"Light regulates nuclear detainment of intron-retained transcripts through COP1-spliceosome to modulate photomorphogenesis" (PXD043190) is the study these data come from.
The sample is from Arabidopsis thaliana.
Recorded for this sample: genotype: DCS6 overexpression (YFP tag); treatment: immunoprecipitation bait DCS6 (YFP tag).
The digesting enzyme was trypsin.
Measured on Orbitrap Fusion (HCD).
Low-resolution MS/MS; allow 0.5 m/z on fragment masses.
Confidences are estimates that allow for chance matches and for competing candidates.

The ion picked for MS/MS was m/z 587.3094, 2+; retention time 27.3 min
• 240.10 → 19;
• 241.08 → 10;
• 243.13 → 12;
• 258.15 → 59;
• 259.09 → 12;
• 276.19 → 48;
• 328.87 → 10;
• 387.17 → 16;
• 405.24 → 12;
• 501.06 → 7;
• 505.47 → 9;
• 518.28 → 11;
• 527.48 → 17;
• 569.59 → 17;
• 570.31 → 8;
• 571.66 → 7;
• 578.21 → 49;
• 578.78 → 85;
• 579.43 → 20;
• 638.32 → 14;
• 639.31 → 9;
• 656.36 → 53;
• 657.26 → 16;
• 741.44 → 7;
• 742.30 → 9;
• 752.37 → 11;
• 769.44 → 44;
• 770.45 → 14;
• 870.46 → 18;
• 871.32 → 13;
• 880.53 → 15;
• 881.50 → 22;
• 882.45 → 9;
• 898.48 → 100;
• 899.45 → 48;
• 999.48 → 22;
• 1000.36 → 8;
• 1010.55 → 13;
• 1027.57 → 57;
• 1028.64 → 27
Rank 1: QREIELEEK
Conf.: near certain
Modifications: none
Molecular formula: C49H84N14O19
Calculated monoisotopic mass: 1172.6037 Da
Mass error: +0.5 ppm
Backbone bonds with an ion: 4 of 8
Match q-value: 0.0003
Assigned peaks: 276.19 y_2 | 405.24 y_3 | 518.28 y_4 | 656.36 b_5 | 328.87 b_5^2+ | 769.44 b_6 | 898.48 b_7 | 1027.57 b_8 | 258.15 y_2-H2O | 387.17 y_3-H2O | 638.32 b_5-H2O | 752.37 b_6-NH3 | 880.53 b_7-H2O | 881.50 b_7-NH3 | 1010.55 b_8-NH3 | 741.44 a_6 | 870.46 a_7 | 578.78 p-H2O^2+ | 657.26 b_5 M+1 | 770.45 b_6 M+1 | 882.45 b_7-NH3 M+1 | 899.45 b_7 M+1 | 1028.64 b_8 M+1